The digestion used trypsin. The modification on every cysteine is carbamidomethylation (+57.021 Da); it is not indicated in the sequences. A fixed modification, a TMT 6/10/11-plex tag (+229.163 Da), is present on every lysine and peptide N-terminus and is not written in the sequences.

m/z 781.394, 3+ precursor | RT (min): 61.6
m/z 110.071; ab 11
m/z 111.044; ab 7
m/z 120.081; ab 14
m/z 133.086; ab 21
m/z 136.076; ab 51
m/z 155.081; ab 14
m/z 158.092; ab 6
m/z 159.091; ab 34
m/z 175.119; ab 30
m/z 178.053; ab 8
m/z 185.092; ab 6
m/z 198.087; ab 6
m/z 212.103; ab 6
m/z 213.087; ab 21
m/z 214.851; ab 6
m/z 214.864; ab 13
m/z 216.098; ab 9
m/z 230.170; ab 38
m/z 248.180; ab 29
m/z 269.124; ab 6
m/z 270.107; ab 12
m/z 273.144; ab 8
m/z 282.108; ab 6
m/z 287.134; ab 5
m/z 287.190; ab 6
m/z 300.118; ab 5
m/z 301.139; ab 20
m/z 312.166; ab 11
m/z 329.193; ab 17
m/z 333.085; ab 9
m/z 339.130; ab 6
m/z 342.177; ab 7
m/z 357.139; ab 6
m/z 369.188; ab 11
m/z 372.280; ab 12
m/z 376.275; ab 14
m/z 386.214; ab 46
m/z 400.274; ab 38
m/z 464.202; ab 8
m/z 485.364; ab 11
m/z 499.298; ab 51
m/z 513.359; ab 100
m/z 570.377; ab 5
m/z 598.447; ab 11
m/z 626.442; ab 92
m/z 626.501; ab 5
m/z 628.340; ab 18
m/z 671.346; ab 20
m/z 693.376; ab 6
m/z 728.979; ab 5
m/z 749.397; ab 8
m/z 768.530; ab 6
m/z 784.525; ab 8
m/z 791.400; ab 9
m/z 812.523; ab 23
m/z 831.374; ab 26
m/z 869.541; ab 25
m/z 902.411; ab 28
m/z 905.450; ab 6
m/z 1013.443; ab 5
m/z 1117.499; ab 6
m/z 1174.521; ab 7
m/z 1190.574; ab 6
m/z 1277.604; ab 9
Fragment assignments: 155.081 int(GP), 158.092 y1-NH3, 159.091 imm(W), 175.119 y1, 185.092 int(PD-CO), 198.087 int(SQ-H2O), 212.103 int(GPG), 213.087 int(PD), 216.098 int(SQ), 230.170 whole tag, 269.124 int(SQA-H2O), 270.107 int(GPD), 282.108 int(PDS-H2O), 287.134 int(SQA), 287.190 b1, 300.118 int(PDS), 312.166 y3-NH3, 329.193 y3, 333.085 int(CGD), 357.139 int(GPDS), 369.188 y4-NH3, 372.280 a2, 386.214 y4, 400.274 b2, 485.364 a3, 499.298 y5, 513.359 b3, 598.447 a4, 626.442 b4, 671.346 y7, 784.525 a5, 812.523 b5, 831.374 y8, 869.541 b6, 902.411 y9, 1013.443 y10-NH3, 1117.499 y11, 1174.521 y12
Ranking:
* GLLIWGPDSGSQACGDIGPGR (confidence 99%)
Elemental formula: C98[13C]4H161N28[15N]O32S
Monoisotopic mass: 2341.1688 Da
Explained intensity: 72%
Precursor neutral mass: 2341.160 Da
Residues whose order the peaks leave open: P7-S9, S11-Q12, G15-D16, P19-G20